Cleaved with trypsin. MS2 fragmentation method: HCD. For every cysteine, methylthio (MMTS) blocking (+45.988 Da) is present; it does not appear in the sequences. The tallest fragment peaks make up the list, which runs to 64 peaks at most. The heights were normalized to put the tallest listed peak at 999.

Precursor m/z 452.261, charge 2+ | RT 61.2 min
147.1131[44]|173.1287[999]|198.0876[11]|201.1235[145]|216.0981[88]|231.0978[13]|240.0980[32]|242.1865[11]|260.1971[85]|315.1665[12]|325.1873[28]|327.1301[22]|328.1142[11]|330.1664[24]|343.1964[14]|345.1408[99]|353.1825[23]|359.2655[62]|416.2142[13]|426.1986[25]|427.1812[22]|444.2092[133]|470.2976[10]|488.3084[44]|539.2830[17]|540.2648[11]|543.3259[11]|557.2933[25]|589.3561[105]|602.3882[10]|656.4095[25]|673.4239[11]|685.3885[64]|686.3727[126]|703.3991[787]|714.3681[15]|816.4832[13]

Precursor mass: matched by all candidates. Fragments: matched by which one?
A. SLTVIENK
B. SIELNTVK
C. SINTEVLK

C. A count of matched b and y ions gives 4 for A, 6 for B and 10 for C.

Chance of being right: 99%
Fragment matches:
- y1, 147.11
- y2, 260.20
- y3, 359.27
- y4, 488.31
- y5, 589.36
- y6, 703.40
- y7, 816.48
- b2, 201.12
- b3, 315.17
- b4, 416.21
- y2-H2O, 242.19
- y4-H2O, 470.30
- y6-H2O, 685.39
- y6-NH3, 686.37
- y6-H2O++, 343.20
- a2, 173.13
- NT-H2O internal, 198.09
- NT internal, 216.10
- TE internal, 231.10
- NTE-H2O internal, 327.13
- TEV internal, 330.17
- NTE internal, 345.14
- NTEV internal, 444.21